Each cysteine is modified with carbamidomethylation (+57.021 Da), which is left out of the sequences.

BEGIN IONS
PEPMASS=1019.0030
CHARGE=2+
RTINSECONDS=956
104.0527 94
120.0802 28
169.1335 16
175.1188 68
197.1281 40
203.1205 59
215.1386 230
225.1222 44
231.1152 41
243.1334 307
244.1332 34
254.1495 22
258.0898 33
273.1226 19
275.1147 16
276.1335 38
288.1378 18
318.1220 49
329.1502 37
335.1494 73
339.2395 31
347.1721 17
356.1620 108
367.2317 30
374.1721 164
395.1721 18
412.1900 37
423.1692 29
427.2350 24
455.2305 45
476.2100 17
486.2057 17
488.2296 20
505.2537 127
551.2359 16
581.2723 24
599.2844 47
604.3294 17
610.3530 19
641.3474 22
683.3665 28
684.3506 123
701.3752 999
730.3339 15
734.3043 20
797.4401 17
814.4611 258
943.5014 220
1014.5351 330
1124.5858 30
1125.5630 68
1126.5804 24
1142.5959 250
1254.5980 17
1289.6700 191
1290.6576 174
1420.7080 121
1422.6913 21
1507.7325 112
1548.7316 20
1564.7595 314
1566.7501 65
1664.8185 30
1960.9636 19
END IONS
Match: EIMVGSMFQAEIPVGICR 0.99
Chemical formula: C88H145N23O26S3; Calculated mass: 2035.9893 Da; Explained intensity: 86%; Cleavages seen: 14 of 17; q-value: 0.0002; Order not fixed by the main ion series: E1-I2, P13-V14, G15-I16
Matched peaks:
| m/z | ion |
|---|---|
| 104.0527 | Imm-M |
| 120.0802 | Imm-F |
| 169.1335 | internal PV-CO |
| 175.1188 | y1 |
| 197.1281 | internal PV |
| 203.1205 | internal MV-CO |
| 215.1386 | a2 |
| 225.1222 | b2-H2O |
| 231.1152 | internal MV |
| 243.1334 | b2 |
| 254.1495 | internal PVG |
| 276.1335 | internal FQ |
| 288.1378 | internal MVG |
| 318.1220 | y2-NH3 |
| 335.1494 | y2 |
| 347.1721 | internal FQA |
| 356.1620 | b3-H2O |
| 367.2317 | internal IPVG |
| 374.1721 | b3 |
| 423.1692 | internal GSMF |
| 455.2305 | b4-H2O |
| 476.2100 | internal FQAE |
| 488.2296 | y4-NH3 |
| 505.2537 | y4 |
| 599.2844 | b6-H2O |
| 684.3506 | y6-NH3 |
| 701.3752 | y6 |
| 797.4401 | y7-NH3 |
| 814.4611 | y7 |
| 943.5014 | y8 |
| 1014.5351 | y9 |
| 1124.5858 | y10-H2O |
| 1125.5630 | y10-NH3 |
| 1142.5959 | y10 |
| 1289.6700 | y11 |
| 1420.7080 | y12 |
| 1507.7325 | y13 |
| 1564.7595 | y14 |

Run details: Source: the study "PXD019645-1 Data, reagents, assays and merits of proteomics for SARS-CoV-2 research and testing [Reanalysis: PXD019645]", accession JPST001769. Digestion was done with trypsin. What were the spectra measured on? Orbitrap Fusion Lumos.